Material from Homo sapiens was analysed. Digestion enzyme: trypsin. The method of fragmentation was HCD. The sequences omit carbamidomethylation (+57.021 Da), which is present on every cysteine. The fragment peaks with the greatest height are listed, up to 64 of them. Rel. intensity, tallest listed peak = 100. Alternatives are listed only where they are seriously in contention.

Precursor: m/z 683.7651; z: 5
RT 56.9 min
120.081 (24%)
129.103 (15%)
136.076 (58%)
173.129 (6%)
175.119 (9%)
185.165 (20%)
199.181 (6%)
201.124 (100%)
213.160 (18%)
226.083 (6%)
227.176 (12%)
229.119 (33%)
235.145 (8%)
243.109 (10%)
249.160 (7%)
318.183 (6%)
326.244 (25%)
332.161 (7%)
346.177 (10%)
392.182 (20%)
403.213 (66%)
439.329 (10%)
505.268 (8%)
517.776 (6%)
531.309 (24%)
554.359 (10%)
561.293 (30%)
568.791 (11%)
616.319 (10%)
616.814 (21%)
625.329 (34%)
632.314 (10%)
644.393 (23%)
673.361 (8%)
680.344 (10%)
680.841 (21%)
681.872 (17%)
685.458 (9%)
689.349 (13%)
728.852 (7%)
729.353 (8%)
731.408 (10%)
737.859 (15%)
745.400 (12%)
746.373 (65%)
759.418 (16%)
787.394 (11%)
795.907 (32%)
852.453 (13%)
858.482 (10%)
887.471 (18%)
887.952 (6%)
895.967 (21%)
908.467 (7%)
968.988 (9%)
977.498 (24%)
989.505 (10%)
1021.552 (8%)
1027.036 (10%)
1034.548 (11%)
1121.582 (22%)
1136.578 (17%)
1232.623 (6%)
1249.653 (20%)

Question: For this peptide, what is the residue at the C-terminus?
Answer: Arginine, R.

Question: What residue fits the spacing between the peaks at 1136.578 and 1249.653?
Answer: The residue matching the gap of 113.075 is leucine or isoleucine (L/I), residue mass 113.084.

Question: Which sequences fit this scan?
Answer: DLYIKNGQGFILVYSLVNQQSFQDIKPMR - 0.99

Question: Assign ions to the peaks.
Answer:
* 175.119 = y1
* 403.213 = y3
* 531.309 = y4
* 644.393 = y5
* 759.418 = y6
* 887.471 = y7
* 1034.548 = y8
* 517.776 = y8^2
* 1121.582 = y9
* 561.293 = y9^2
* 689.349 = y11^2
* 746.373 = y12^2
* 795.907 = y13^2
* 852.453 = y14^2
* 895.967 = y15^2
* 977.498 = y16^2
* 1027.036 = y17^2
* 229.119 = b2
* 392.182 = b3
* 505.268 = b4
* 989.505 = b9
* 1136.578 = b10
* 568.791 = b10^2
* 1249.653 = b11
* 625.329 = b11^2
* 681.872 = b12^2
* 731.408 = b13^2
* 680.344 = y11-18^2
* 680.841 = y11-17^2
* 737.859 = y12-17^2
* 968.988 = y16-17^2
* 787.394 = b7-17
* 1232.623 = b11-17
* 616.814 = b11-17^2
* 673.361 = b12-17^2
* 201.124 = a2
* 185.165 = int. LV-28
* 199.181 = int. IL-28
* 213.160 = int. LV
* 227.176 = int. IL
* 243.109 = int. NQ
* 318.183 = int. GFI
* 326.244 = int. ILV
* 120.081 = F immonium
* 136.076 = Y immonium

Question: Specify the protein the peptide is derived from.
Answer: Ras-related protein Rap-2a (RAP2A, P10114), residues 69 to 97 (other genes whose proteins hold it: 2).

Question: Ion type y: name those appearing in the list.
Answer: y1, y3, y4, y5, y6, y7, y8, y9, y11, y12, y13, y14, y15, y16 and y17.

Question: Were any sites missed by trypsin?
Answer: The missed-cleavage count is 1, with no cut after K5.

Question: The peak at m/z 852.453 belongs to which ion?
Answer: The ion observed at m/z 852.453 is y14^2. It represents the last 14 residues (LVNQQSFQDIKPMR), charge 2+.